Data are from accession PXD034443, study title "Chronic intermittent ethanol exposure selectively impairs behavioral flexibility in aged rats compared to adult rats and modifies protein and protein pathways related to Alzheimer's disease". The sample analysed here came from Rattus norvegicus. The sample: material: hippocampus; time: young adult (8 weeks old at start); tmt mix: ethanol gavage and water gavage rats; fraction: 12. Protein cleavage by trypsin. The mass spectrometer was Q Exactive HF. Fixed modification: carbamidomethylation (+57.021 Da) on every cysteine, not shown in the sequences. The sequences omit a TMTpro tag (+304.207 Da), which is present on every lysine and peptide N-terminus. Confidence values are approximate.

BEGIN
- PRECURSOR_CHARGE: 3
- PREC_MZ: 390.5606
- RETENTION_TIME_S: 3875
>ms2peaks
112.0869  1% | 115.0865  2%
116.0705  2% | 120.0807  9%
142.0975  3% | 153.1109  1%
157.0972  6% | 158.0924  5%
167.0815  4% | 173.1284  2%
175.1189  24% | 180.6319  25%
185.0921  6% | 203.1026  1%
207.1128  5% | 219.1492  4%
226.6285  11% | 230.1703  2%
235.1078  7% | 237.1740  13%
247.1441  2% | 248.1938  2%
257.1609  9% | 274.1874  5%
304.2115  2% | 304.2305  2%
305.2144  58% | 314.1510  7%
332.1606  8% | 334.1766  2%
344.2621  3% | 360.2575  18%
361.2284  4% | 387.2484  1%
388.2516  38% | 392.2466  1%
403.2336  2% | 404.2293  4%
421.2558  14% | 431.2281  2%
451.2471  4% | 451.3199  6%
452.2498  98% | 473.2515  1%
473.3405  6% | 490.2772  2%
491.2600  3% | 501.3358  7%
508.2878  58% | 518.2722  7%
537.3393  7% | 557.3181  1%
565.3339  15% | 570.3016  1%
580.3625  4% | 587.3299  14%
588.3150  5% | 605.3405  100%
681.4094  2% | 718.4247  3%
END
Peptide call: M(+15.99)LPSFVR
Match confidence: near certain, 99%
Alternative assignments: -
Formula: C47[13C]7H89N11[15N]2O13S; Calculated monoisotopic mass: 1168.6599 Da; Precursor mass error: +0.1 ppm; Share of listed intensity explained: 74%; Backbone bonds with an ion: 6 of 6; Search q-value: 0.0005; Protein match: Hexokinase-1 (Hk1, P05708); Protein's organism: Rattus norvegicus; Neutral mass: 1168.660 Da; Residues the ladder does not order: none
What each peak is:
immonium R-NH3: 112.0869
immonium F: 120.0807
internal PS-CO: 157.0972
y1-NH3+: 158.0924
internal PS-H2O: 167.0815
y1+: 175.1189
internal PS: 185.0921
internal SF-CO: 207.1128
internal FV-CO: 219.1492
internal SF: 235.1078
internal FV: 247.1441
y2-NH3+: 257.1609
y2+: 274.1874
intact tag: 305.2144
internal PSF-H2O: 314.1510
internal PSF: 332.1606
internal SFV: 334.1766
y3-NH3+: 404.2293
y3+: 421.2558
internal PSFV: 431.2281
b1+: 452.2498
y4-H2O+: 490.2772
y4-NH3+: 491.2600
b2-CH4SO+: 501.3358
y4+: 508.2878
a2+: 537.3393
b2+: 565.3339
y5-H2O+: 587.3299
y5-NH3+: 588.3150
y5+: 605.3405
y6+: 718.4247